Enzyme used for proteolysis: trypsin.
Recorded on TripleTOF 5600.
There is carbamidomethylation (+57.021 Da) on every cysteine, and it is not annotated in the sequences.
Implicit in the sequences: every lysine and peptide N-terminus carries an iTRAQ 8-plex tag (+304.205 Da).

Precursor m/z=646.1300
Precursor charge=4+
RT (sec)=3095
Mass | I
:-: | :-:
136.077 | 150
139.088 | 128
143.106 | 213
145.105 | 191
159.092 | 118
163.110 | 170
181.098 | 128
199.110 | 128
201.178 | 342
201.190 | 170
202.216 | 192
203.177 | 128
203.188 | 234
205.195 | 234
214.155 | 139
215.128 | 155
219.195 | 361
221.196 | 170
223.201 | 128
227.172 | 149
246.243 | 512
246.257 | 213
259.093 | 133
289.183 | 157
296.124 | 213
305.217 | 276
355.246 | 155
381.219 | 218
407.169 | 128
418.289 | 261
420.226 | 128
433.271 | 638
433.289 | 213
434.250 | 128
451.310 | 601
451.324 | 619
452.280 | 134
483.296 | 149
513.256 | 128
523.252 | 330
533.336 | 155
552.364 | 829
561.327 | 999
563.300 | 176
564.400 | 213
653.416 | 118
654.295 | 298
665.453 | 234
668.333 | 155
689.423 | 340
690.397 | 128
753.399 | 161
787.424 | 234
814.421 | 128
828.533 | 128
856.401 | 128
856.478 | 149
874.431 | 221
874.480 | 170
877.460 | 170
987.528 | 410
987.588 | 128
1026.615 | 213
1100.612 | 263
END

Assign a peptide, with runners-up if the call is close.
QQPESLLQLLTPTYITK
Chance of being right: 99%
Alternative assignments: none in contention

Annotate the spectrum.
136.077 imm(Y), 433.271 b1, 451.324 y1, 533.336 a2, 552.364 y2, 561.327 b2, 665.453 y3, 787.424 b4, 987.528 b6, 1026.615 y6, 1100.612 b7

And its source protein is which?
Ubiquitin-like protease family profile domain-containing protein (SENP8, A0ABI7ZS23), residues 181 to 197.